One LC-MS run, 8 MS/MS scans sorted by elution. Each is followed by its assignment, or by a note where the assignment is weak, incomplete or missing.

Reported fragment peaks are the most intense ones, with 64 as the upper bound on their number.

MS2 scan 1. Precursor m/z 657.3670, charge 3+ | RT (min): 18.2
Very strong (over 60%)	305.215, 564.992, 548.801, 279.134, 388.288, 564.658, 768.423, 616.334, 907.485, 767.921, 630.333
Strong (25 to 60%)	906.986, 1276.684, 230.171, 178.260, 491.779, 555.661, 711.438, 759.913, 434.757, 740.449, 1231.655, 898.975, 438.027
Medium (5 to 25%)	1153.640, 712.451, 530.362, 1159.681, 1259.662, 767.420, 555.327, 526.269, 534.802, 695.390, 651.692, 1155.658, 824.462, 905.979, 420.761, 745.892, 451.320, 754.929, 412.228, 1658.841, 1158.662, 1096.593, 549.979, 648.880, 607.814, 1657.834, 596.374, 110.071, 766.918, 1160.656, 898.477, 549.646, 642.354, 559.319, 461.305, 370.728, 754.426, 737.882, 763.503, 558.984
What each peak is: 279.13 = y2 +PY; 711.44 = y3 +K[+304.2071]; 740.45 = b4; 370.73 = b4(2+); 434.76 = b5(2+) +Q; 491.78 = b6(2+) +N; 1096.59 = b7 +N; 548.80 = b7(2+); 1259.66 = b8 +Y; 630.33 = b8(2+); 712.45 = a4; 1231.66 = a8; 651.69 = precursor-NH3(3+); 824.46 = int. NNYK[+304.2071]; 110.07 = imm. H; 305.22 = intact tag
Putative IDs: {"[+304.2071]-R[+28.0313]GGHQNNYK[+304.2071]PY": "85%"}
PTMs: a TMTpro tag on the N-terminus, dimethylation on R1 and a TMTpro tag on K9; Chemical formula: C76[13C]14H138N22[15N]4O23; Monoisotopic mass: 1969.0779 Da; Protein: Heterogeneous nuclear ribonucleoprotein A/B (Hnrnpab, Q99020); Organism: Mus musculus

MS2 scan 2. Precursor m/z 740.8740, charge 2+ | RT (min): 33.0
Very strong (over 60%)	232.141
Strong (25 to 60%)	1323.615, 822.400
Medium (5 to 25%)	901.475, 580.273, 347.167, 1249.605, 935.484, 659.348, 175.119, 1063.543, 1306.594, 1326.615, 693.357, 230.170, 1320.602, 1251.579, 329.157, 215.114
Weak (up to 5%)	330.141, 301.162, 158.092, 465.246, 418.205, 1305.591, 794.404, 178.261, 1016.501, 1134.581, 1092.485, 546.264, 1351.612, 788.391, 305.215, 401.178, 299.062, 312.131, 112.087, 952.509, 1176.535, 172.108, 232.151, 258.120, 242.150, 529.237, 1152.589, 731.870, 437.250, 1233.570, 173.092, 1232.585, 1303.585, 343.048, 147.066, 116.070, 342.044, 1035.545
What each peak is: 175.12 = y1 +R; 232.14 = y2 +G; 347.17 = y3 +N[+0.9840]; 418.21 = y4 +A; 546.26 = y5 +Q; 659.35 = y6 +I; 788.39 = y7 +E; 901.48 = y8 +L; 1016.50 = y9 +D; 465.25 = b1 +[+304.2071]-C[+57.0215]; 580.27 = b2 +D; 693.36 = b3 +L; 822.40 = b4 +E; 935.48 = b5 +I; 1063.54 = b6 +Q; 1134.58 = b7 +A; 1249.61 = b8 +N[+0.9840]; 158.09 = y1-NH3; 215.11 = y2-NH3; 329.16 = y3-H2O; 330.14 = y3-NH3; 401.18 = y4-NH3; 529.24 = y5-NH3; 1232.59 = b8-NH3; 437.25 = a1; 794.40 = a4; 1035.55 = a6; 731.87 = precursor-H2O(2+); 242.15 = int. IQ; 112.09 = imm. R-NH3; 305.22 = intact tag
Putative IDs: {"[+304.2071]-C[+57.0215]DLEIQAN[+0.9840]GR": "99%"}
PTMs: a TMTpro tag on the N-terminus, carbamidomethylation on C1 and deamidation on N8; Chemical formula: C54[13C]7H102N16[15N]2O22S; Monoisotopic mass: 1479.7312 Da; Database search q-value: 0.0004; Protein: Protein-glutamine gamma-glutamyltransferase 2 (Tgm2, P21981); Organism: Mus musculus

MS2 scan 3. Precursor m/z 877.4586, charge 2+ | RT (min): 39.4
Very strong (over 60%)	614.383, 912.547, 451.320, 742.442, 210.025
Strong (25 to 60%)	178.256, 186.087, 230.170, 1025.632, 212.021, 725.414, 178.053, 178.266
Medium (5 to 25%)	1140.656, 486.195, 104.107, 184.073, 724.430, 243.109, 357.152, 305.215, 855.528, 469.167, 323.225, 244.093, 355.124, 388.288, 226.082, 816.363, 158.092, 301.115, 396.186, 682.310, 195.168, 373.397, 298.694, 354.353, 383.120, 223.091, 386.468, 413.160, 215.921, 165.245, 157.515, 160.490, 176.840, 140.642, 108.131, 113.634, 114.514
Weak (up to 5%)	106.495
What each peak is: 451.32 = y1 +K[+304.2071]; 614.38 = y2 +Y; 742.44 = y3 +Q; 855.53 = y4 +I; 912.55 = y5 +G; 1025.63 = y6 +L; 1140.66 = y7 +D; 186.09 = b2 +NA; 243.11 = b3 +G; 357.15 = b4 +N; 486.20 = b5 +E; 724.43 = y3-H2O; 725.41 = y3-NH3; 226.08 = b3-NH3; 469.17 = b5-NH3; 158.09 = a2; 244.09 = int. NE; 301.12 = int. GNE; 305.22 = intact tag
Putative IDs: {"NAGNEQDLGIQYK[+304.2071]": "99%"}
PTMs: a TMTpro tag on K13; Chemical formula: C69[13C]7H121N19[15N]2O26; Monoisotopic mass: 1752.8967 Da; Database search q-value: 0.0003; Protein: Catenin alpha-1 (Ctnna1, P26231); Organism: Mus musculus

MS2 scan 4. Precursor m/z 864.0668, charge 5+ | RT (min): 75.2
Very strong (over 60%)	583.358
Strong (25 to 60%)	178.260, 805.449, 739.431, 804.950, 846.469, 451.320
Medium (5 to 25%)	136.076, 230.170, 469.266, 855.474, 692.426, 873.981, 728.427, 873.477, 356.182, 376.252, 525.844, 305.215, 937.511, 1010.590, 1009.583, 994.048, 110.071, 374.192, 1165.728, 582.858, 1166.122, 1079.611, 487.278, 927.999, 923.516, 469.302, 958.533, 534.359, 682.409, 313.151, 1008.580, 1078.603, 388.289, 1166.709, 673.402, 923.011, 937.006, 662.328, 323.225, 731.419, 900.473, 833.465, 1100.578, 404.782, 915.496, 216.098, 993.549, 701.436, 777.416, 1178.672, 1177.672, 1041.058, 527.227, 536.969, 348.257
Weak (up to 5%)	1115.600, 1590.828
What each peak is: 451.32 = y1 +K[+304.2071]; 728.43 = y3 +YN; 900.47 = y5 +GD; 731.42 = y7(2+) +EK[+304.2071]; 536.97 = y8(3+) +F; 873.48 = y9(2+) +H; 923.01 = y10(2+) +V; 958.53 = y11(2+) +A; 994.05 = y12(2+) +A; 1115.60 = y14(2+) +N[+0.9840]Q; 1166.12 = y15(2+) +T; 376.25 = b1 +[+304.2071]-A; 404.78 = b2(2+) +K[+304.2071]; 469.30 = b3(2+) +E; 525.84 = b4(2+) +L; 583.36 = b5(2+) +D; 682.41 = b7(2+) +PT; 739.43 = b8(2+) +N; 804.95 = b9(2+) +M; 855.47 = b10(2+) +T; 937.01 = b11(2+) +Y; 993.55 = b12(2+) +I; 673.40 = b7-H2O(2+); 846.47 = b10-H2O(2+); 928.00 = b11-H2O(2+); 348.26 = a1; 216.10 = int. TN; 313.15 = int. PTN; 110.07 = imm. H; 136.08 = imm. Y; 305.22 = intact tag; 805.45 = b9(2+) 13C; 873.98 = y9(2+) 13C; 923.52 = y10(2+) 13C; 937.51 = b11(2+) 13C
Putative IDs: {"[+304.2071]-AK[+304.2071]ELDPTNMTYITN[+0.9840]QAAVHFEK[+304.2071]GDYNK[+304.2071]": "65%", "[+304.2071]-AK[+304.2071]ELDPTNMTYITNQ[+0.9840]AAVHFEK[+304.2071]GDYNK[+304.2071]": "25%"}
Protein: Stress-induced-phosphoprotein 1 (Stip1, Q60864); Organism: Mus musculus

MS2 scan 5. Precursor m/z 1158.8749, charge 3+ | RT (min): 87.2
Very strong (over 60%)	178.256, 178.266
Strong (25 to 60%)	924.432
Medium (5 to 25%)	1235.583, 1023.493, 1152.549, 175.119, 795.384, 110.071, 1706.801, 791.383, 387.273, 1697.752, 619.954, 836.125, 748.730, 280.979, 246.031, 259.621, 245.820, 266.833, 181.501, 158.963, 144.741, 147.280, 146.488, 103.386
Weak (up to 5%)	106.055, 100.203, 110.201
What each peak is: 175.12 = y1 +R; 387.27 = y3 +LV; 1697.75 = y14; 795.38 = b4; 924.43 = b5 +E; 1023.49 = b6 +V; 1152.55 = b7 +E; 791.38 = y6-NH3; 1235.58 = y10-NH3; 110.07 = imm. H
Putative IDs: {"[+304.2071]-MTEEEVEM[+15.9949]LVAGHEDSNGC[+57.0215]INYEELVR as its M+1 isotope": "75%", "[+304.2071]-MTEEEVEMLVAGH[+15.9949]EDSNGC[+57.0215]INYEELVR as its M+1 isotope": "10%"}
These differ only in where the modification sits.

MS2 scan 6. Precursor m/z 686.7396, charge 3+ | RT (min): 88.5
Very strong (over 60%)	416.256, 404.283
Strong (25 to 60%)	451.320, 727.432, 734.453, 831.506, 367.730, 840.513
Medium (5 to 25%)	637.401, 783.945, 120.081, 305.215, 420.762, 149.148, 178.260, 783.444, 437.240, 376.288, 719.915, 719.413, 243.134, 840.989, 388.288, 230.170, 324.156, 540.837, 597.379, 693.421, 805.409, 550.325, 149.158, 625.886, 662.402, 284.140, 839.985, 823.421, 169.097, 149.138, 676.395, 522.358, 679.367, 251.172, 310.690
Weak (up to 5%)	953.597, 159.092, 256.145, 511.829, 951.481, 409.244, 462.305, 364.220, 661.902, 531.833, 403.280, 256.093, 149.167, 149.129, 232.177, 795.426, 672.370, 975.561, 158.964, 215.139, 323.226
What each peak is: 451.32 = y1 +K[+304.2071]; 637.40 = y2 +W; 734.45 = y3 +P; 367.73 = y3(2+); 831.51 = y4 +P; 416.26 = y4(2+); 975.56 = y6 +GS; 404.28 = b1 +[+304.2071]-V; 727.43 = b4 +PPE; 840.51 = b5 +L; 953.60 = b6 +L; 310.69 = y2-NH3(2+); 376.29 = a1; 215.14 = int. EL-CO; 243.13 = int. EL; 256.15 = int. PW-CO; 284.14 = int. PW; 324.16 = int. PPE; 437.24 = int. PPEL; 550.33 = int. PPELL; 679.37 = int. PPELLE; 159.09 = imm. W; 305.22 = intact tag
Putative IDs: {"[+304.2071]-VPPELLEGSPPWK[+304.2071] as its M+1 isotope": "99%"}
PTMs: a TMTpro tag on the N-terminus and a TMTpro tag on K13; Chemical formula: C85[13C]14H155N17[15N]4O25; Monoisotopic mass: 2056.1854 Da; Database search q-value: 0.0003; Protein: Microtubule-associated protein (Map4, A0A0G2JFH2); Organism: Mus musculus

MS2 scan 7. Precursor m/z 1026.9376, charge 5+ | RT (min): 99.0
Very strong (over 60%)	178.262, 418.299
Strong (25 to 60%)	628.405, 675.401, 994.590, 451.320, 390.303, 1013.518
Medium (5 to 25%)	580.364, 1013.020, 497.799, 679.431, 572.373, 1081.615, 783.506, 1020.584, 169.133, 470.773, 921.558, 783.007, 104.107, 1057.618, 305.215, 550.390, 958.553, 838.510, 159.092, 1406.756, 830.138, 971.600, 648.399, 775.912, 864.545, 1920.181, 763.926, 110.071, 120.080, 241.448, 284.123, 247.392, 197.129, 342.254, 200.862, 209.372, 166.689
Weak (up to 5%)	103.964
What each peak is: 451.32 = y1 +K[+304.2071]; 580.36 = y2 +E; 679.43 = y3 +V; 1020.58 = y6 +GFH; 775.91 = y12(2+); 1013.02 = y16(2+); 418.30 = b1 +[+304.2071]-I; 572.37 = b3 +PG; 628.41 = b7(2+); 783.01 = b10(2+) +PVI; 864.55 = b11(2+) +Y; 921.56 = b12(2+) +N; 390.30 = a1; 169.13 = int. PV-CO; 197.13 = int. PV; 284.12 = int. DAP; 783.51 = int. PGK[+304.2071]PV; 838.51 = int. PGPPGK[+304.2071]; 110.07 = imm. H; 120.08 = imm. F; 159.09 = imm. W; 305.22 = intact tag; 1013.52 = y16(2+) 13C
Putative IDs: {"[+304.2071]-IPGPPGK[+304.2071]PVIYNVTSDGMSLTWDAPVYDGGSEVTGFHVEK[+304.2071] as its M+1 isotope": "50%", "[+304.2071]-IPGPPGK[+304.2071]PVIYN[+0.9840]VTSDGMSLTWDAPVYDGGSEVTGFHVEK[+304.2071]": "40%"}
Either deamidation, or the instrument picked a heavier isotope.
Protein: Titin (Ttn, A2ASS6); Organism: Mus musculus

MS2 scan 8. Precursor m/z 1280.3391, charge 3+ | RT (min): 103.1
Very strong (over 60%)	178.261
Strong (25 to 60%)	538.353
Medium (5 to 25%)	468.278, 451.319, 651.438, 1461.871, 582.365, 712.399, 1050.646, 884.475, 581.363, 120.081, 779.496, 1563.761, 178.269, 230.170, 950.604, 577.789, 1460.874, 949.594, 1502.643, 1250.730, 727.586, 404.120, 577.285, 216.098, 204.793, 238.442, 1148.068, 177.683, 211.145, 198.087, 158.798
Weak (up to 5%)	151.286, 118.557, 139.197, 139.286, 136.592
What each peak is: 451.32 = y1 +K[+304.2071]; 538.35 = y2 +S; 651.44 = y3 +L; 779.50 = y4 +Q; 949.59 = y6 +GL; 1050.65 = y7 +T; 1250.73 = y9 +AE; 1460.87 = y11 +PL; 468.28 = b1 +[+304.2071]-Y; 581.36 = b2 +L; 712.40 = b3 +M; 120.08 = imm. F; 582.37 = b2 13C; 950.60 = y6 13C; 1461.87 = y11 13C
Putative IDs: {"[+304.2071]-YLMGNNSSEDSFLTANTVQPLAETGLQLSK[+304.2071] as its M+2 isotope": "85%"}
PTMs: a TMTpro tag on the N-terminus and a TMTpro tag on K30; Chemical formula: C155[13C]14H272N38[15N]4O56S; Monoisotopic mass: 3835.9799 Da; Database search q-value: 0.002; Protein: Acyl-CoA dehydrogenase family member 11 (Acad11, Q80XL6); Organism: Mus musculus

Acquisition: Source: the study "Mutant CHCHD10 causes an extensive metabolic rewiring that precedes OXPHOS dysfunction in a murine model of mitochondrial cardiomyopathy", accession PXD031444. In terms of species, the sample is from Mus musculus. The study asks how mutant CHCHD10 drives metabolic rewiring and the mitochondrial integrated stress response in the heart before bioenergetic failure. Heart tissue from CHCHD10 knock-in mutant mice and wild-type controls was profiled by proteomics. Heart tissue was minced, homogenized and lysed in 9 M urea, 50 mM Tris pH 8 with phosphatase and protease inhibitors. LC-MS/MS was run on an Orbitrap Fusion Lumos. Recorded for this sample: material: heart. Protease: trypsin. Instrument: Orbitrap Fusion Lumos; fragmentation: HCD.